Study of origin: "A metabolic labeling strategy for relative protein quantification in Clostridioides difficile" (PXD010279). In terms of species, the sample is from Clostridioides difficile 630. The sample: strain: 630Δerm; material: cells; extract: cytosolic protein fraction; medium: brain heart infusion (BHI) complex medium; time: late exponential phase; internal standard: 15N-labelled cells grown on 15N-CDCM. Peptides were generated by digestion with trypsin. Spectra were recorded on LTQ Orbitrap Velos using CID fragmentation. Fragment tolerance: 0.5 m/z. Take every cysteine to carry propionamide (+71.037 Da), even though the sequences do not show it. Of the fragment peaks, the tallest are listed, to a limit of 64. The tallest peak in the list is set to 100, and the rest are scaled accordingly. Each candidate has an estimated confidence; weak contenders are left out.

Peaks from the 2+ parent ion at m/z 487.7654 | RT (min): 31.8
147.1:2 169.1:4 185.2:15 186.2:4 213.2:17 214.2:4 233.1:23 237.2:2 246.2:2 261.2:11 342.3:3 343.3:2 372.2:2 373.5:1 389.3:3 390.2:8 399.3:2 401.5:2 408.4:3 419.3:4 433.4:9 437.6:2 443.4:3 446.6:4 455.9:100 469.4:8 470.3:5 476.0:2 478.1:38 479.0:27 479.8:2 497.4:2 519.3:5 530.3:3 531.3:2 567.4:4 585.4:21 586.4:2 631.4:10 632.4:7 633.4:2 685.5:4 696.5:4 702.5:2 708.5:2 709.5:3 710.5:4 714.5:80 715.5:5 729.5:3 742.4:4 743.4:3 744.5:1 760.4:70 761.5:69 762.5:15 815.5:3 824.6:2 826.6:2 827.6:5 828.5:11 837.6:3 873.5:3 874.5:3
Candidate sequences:
* M(ox)IEEPIVK (high, 99%)
Chemical formula: C43H75N9O14S
Monoisotopic mass: 973.5154 Da
Precursor error: +0.8 ppm
Bond coverage: 6 of 7
Protein match: Elongation factor 4 (lepA, Q182F4)
Position in protein: 402-409
Taxon: Clostridioides difficile
Measured neutral mass: 973.516 Da
Peak identities:
a2: 233.1
y2: 246.2
b2: 261.2
y3-NH3: 342.3
b3-H2O: 372.2
b3: 390.2
b4: 519.3
y5-H2O: 567.4
y5: 585.4
y5 iso1: 586.4
y6-H2O: 696.5
y6: 714.5
y6 iso1: 715.5
b6: 729.5
y7: 827.6
b7: 828.5